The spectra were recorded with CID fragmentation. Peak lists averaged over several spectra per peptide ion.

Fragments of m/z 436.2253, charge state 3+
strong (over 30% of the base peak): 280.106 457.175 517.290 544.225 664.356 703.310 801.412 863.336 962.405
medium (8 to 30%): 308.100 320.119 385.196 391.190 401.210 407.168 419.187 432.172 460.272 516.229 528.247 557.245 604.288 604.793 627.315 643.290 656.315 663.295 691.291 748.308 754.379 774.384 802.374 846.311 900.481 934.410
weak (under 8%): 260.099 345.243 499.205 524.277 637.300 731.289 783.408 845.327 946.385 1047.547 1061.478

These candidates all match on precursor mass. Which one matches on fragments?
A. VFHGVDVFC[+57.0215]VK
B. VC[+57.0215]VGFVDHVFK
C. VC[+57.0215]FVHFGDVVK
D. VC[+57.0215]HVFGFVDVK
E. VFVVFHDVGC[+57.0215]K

C, i.e. VC[+57.0215]FVHFGDVVK.

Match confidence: confident, 99%
Peak labels: b2 = 260.10, FGD internal = 320.12, y3 = 345.24, y7^2 = 401.21, b3 = 407.17, FGDV internal = 419.19, HFGD internal = 457.18, y4 = 460.27, y5 = 517.29, y9^2 = 524.28, C[+57.0215]FVH internal = 544.23, y10^2 = 604.29, y10^2 iso1 = 604.79, b5 = 643.29, y6 = 664.36, y7-H2O = 783.41, y7 = 801.41, y8 = 900.48, a8 = 934.41, b8 = 962.41, y9 = 1047.55, b9 = 1061.48